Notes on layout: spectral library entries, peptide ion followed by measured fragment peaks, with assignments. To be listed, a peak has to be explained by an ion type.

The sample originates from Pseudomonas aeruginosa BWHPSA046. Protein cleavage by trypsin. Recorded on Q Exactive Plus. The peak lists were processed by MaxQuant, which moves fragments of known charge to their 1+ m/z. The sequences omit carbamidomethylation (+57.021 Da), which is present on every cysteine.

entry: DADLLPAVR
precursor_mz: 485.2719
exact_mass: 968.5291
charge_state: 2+
masses: [70.066,72.081,86.097,88.040,159.076,175.119,187.072,201.124,229.118,302.100,415.183,442.276,555.360,668.443,783.469]
heights: [36,27,100,6,23,24,20,6,7,21,5,59,16,10,10]
label: ["imm(P)","imm(V)","imm(L/I)","a1","a2","y1","b2","int DL-CO","int DL","b3","b4","y4","y5","y6","y7"]
Estimated confidence: confident